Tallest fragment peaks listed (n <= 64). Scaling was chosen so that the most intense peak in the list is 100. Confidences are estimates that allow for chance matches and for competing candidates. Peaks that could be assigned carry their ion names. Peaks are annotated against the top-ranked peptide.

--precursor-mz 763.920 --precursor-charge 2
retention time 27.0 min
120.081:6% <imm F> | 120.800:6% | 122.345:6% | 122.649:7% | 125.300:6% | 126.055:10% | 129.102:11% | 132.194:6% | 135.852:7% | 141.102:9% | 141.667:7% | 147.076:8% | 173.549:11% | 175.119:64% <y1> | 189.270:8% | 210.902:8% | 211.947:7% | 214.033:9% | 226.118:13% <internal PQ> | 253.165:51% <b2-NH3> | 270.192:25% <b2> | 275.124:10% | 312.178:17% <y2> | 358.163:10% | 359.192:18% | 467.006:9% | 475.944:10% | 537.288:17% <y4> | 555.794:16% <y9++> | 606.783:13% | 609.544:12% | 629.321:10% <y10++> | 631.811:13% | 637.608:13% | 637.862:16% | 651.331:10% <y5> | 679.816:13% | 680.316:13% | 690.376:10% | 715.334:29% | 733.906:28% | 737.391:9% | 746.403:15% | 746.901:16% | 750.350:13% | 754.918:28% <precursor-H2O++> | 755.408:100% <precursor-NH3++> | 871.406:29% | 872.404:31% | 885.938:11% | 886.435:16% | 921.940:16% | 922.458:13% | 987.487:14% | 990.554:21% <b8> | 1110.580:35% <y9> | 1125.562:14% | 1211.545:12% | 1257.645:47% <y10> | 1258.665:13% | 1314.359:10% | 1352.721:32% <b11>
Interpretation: LRFPFKSNPQHR
Reliability: 99%
PTMs: none | Share of listed intensity explained: 46% | Bond coverage: 6 of 11 | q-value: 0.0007 | Protein match: Kinesin-like protein KIF1C (KIF1C, O43896) | Species: Homo sapiens | Precursor neutral mass: 1525.825 Da | Order not shown by the fragments: L1-R2, P4-S7, P9-Q10

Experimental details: Protein cleavage by trypsin. Acquisition instrument: Orbitrap Fusion.